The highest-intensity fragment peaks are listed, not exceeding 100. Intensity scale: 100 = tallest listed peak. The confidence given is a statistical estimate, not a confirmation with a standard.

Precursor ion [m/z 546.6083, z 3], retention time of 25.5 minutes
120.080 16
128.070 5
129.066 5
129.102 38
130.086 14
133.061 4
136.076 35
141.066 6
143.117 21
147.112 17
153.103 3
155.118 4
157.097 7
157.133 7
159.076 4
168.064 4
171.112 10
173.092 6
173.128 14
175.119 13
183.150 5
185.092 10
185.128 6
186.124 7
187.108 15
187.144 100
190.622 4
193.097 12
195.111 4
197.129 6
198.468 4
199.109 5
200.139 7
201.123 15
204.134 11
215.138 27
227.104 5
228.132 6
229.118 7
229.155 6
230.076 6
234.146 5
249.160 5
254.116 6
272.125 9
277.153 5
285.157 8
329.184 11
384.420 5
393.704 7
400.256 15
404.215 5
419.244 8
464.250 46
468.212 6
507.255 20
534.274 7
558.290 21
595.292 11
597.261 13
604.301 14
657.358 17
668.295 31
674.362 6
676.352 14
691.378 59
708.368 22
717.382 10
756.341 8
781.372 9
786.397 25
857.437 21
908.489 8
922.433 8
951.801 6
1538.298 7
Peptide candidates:
#1 KATDAAVEAIAEM(ox)SSK | 99%
Matched intensity: 26%
Bond coverage: 10 of 15
Source protein: Chaperonin GroEL (groL, B0MGN8)
Protein's organism: Anaerostipes caccae
Marked peaks:
129.102 y1-H2O
130.086 y1-NH3
147.112 y1
200.139 b2
234.146 y2
329.184 b7++
393.704 b8++
404.215 y4-CH4SO
468.212 y4
558.290 b6
597.261 y5
657.358 b7
668.295 y6
717.382 y7-CH4SO
781.372 y7
786.397 b8
857.437 b9

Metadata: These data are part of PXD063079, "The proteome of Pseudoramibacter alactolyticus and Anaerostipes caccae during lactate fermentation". The study's record names Anaerostipes caccae and Pseudoramibacter alactolyticus. Sample details: material: cells; time: mid-exponential phase. Digestion enzyme: trypsin. Spectra were acquired by HCD fragmentation; the instrument was Q Exactive.